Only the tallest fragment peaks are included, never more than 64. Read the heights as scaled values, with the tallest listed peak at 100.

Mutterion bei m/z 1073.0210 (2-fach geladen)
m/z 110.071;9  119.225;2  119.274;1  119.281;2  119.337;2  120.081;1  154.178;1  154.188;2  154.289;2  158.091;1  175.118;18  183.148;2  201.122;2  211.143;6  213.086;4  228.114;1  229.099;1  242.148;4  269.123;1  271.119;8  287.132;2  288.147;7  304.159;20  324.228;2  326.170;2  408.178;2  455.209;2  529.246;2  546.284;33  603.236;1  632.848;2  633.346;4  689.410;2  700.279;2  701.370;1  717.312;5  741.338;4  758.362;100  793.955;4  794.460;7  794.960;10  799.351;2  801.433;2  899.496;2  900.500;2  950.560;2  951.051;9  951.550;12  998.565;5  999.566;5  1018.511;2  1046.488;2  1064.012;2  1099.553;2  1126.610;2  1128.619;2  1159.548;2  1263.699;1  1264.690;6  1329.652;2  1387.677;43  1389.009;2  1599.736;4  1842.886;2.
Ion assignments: y1 = 175.118; y2 = 304.159; y4 = 546.284; y6 = 758.362; y9 = 1099.553; y11 = 1329.652; b2 = 288.147; b5 = 717.312; b8 = 1046.488; b11 = 1387.677; b13 = 1599.736; y1-NH3 = 158.091; y2-NH3 = 287.132; y6-NH3 = 741.338; b2-NH3 = 271.119; b3-NH3 = 408.178; b5-NH3 = 700.279; b6-NH3 = 799.351; p-H2O++ = 1064.012; internal DP = 213.086; internal LDP = 326.170; internal PDLE = 455.209; immonium H = 110.071
ID: MRHYEVMVILDPDLEER
Est. probability: 99%
Other candidates: nothing close
Monoisotopic mass: 2144.0394 Da | Precursor error: -5.6 ppm | Explained intensity: 69% | Backbone bonds with an ion: 8 of 16 | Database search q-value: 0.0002 | Source protein: Small ribosomal subunit protein bS6 (rpsF, Q9X8U2) | Protein's organism: Streptomyces coelicolor | Order not shown by the fragments: M1-R2, H3-E5, M7-V8, I9-D11, P12-D13, L14-E15

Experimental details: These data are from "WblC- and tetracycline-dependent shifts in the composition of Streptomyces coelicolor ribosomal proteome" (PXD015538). The sample under study is from Streptomyces coelicolor A3(2). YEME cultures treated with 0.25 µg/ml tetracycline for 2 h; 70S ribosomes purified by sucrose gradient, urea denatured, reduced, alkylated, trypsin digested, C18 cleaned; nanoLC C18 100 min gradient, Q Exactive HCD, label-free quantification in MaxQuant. Recorded for this sample: strain: A3(2); material: 70S ribosome fraction; genotype: wild type; treatment: untreated. Proteins were cut into peptides with trypsin. Which instrument and fragmentation? Q Exactive and HCD.